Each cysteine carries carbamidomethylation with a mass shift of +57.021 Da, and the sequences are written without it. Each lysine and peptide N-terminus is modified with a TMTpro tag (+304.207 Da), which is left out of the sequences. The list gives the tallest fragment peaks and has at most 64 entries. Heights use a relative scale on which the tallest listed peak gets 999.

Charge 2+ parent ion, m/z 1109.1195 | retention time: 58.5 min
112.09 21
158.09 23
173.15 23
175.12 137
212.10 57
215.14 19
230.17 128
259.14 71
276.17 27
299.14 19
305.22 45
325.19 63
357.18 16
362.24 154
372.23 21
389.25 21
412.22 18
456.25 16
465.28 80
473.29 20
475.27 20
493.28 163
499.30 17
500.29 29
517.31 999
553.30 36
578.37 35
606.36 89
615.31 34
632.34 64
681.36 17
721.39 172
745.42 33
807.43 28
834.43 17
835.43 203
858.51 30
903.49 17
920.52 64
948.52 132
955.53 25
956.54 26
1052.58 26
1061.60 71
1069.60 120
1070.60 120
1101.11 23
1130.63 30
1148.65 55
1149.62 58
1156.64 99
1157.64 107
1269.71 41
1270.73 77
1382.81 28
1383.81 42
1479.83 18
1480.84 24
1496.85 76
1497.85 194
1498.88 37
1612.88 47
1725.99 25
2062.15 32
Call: GMIDNLLSPNLIDGALTR - 0.99
Backbone bonds with an ion: 15 of 17 | Source protein: Glia-derived nexin (Serpine2, Q07235) | Species: Mus musculus | Order not fixed by the main ion series: P9-N10, G14-A15
Fragment matches: [(175.12, "y_1 +R"), (276.17, "y_2 +T"), (389.25, "y_3 +L"), (517.31, "y_5 +GA"), (632.34, "y_6 +D"), (745.42, "y_7 +I"), (858.51, "y_8 +L"), (1069.60, "y_10 +PN"), (1156.64, "y_11 +S"), (1269.71, "y_12 +L"), (1382.81, "y_13 +L"), (1496.85, "y_14 +N"), (362.24, "b_1 +G"), (493.28, "b_2 +M"), (606.36, "b_3 +I"), (721.39, "b_4 +D"), (835.43, "b_5 +N"), (948.52, "b_6 +L"), (1061.60, "b_7 +L"), (158.09, "y_1-NH3"), (259.14, "y_2-NH3"), (372.23, "y_3-NH3"), (499.30, "y_5-H2O"), (615.31, "y_6-NH3"), (955.53, "y_9-NH3"), (1052.58, "y_10-NH3"), (1479.83, "y_14-NH3"), (475.27, "b_2-H2O"), (1130.63, "b_8-H2O"), (465.28, "a_2"), (578.37, "a_3"), (807.43, "a_5"), (920.52, "a_6"), (212.10, "int PN"), (215.14, "int LT"), (299.14, "int SPN"), (325.19, "int PNL"), (357.18, "int IDGA"), (412.22, "int LSPN"), (456.25, "int IDNL"), (553.30, "int PNLID"), (112.09, "imm(R-NH3)"), (305.22, "whole tag"), (956.54, "y_9-NH3 13C"), (1070.60, "y_10 13C"), (1157.64, "y_11 13C"), (1383.81, "y_13 13C"), (1480.84, "y_14-NH3 13C")]

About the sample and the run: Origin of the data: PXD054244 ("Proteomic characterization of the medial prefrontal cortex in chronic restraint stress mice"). Origin (species): Mus musculus. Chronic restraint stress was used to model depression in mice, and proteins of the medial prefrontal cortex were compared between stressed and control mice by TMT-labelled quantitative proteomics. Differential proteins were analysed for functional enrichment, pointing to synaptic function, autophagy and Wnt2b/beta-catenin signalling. Experimental condition: material: medial prefrontal cortex. enzyme=trypsin. Spectra from Orbitrap Fusion Lumos.